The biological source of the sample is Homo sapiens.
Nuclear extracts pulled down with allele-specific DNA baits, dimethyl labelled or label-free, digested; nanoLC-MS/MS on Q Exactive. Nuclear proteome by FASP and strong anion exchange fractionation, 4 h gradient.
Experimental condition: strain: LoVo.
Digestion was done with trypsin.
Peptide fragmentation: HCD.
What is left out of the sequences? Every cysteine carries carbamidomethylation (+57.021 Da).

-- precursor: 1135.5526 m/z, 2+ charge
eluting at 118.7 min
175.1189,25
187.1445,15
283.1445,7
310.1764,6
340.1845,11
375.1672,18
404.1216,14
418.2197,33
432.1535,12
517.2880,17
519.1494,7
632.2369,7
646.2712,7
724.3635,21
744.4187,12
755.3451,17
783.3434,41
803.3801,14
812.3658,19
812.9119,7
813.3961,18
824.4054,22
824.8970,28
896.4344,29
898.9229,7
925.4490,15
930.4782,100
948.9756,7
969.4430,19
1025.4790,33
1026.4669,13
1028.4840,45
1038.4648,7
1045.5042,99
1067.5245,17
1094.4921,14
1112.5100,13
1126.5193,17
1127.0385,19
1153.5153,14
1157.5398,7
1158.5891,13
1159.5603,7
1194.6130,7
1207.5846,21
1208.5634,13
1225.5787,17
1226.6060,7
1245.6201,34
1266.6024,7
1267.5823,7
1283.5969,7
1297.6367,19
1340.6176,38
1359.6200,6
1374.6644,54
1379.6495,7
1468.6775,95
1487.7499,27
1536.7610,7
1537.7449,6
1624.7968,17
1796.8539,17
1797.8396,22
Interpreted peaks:
175.1189,y1 +R
418.2197,y3 +GW
517.2880,y4 +V
744.4187,y6 +NI
930.4782,y8 +GE
1045.5042,y9 +N(deam)
1158.5891,y10 +I
1245.6201,y11 +S
1374.6644,y12 +E
1487.7499,y13 +I
1624.7968,y14 +H
812.9119,y14^2
1796.8539,y16 +GD
898.9229,y16^2
1028.4840,y18^2 +CV
375.1672,b3 +TIC
783.3434,b7
896.4344,b8 +I
1025.4790,b9 +E
1112.5100,b10 +S
1225.5787,b11 +I
1340.6176,b12 +N(deam)
1094.4921,b10-H2O
1207.5846,b11-H2O
187.1445,a2
755.3451,a7
1127.0385,parent-NH3^2
432.1535,int(CVGD)
Best hit: TICVGDHIESIN(deam)GENIVGWR 99%
Mods: deamidation on N12; Elemental formula: C97H152N28O33S; Calculated monoisotopic mass: 2269.0797 Da; Source protein: PDZ domain-containing protein GIPC2 (GIPC2, Q8TF65); Location: 155-174; Protein's organism: Homo sapiens; Observed mass: 2269.091 Da